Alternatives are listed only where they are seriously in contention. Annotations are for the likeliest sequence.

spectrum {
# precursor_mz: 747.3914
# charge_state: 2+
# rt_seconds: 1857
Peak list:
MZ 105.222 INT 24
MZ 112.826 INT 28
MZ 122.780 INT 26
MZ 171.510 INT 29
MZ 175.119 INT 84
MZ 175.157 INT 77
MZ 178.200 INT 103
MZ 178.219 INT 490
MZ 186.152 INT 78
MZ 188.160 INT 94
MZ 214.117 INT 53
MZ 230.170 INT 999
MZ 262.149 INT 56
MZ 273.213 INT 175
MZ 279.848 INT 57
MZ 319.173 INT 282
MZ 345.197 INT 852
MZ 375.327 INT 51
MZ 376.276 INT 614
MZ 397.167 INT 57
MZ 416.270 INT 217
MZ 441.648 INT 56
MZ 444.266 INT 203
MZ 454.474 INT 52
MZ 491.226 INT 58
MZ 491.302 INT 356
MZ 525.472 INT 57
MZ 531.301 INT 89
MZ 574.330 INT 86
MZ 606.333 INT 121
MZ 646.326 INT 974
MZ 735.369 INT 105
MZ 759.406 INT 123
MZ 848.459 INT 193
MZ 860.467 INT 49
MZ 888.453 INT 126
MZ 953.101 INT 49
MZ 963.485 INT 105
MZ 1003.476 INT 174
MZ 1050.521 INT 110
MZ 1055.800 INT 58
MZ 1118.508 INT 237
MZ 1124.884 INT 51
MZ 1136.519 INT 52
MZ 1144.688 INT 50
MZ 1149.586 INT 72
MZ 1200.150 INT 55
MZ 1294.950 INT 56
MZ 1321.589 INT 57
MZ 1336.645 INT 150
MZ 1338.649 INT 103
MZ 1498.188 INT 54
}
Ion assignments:
230.170 intact tag
345.197 b1
376.276 y1
416.270 a2
444.266 b2
491.302 y2
531.301 b3
606.333 y3
646.326 b4
735.369 y4
759.406 b5
848.459 y5
888.453 b6
963.485 y6
1003.476 b7
1050.521 y7
1118.508 b8
1149.586 y8
Potential peptides:
* (tmt)-DVSDIEDDK(tmt) - 99%
PTMs: a TMT 6/10/11-plex tag on the N-terminus and a TMT 6/10/11-plex tag on K9 | Theoretical neutral mass: 1492.7663 Da | Precursor error: +1.3 ppm | Backbone bonds with an ion: 8 of 8 | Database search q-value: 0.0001 | Taxon: Mus musculus | Residues whose order the peaks leave open: none

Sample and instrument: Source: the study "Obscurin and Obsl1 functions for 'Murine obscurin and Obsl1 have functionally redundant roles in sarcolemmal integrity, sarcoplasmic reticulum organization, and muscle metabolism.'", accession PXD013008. The biological source of the sample is Mus musculus. Whole muscle lysed, acto-myosin removed by precipitation, trypsin digest, isobaric TMT labelling, pooled and fractionated by high pH reverse phase; nano UPLC C18 on Orbitrap with HCD and EThcD fragmentation. Enzyme: trypsin. Acquired on LTQ Orbitrap Elite with HCD.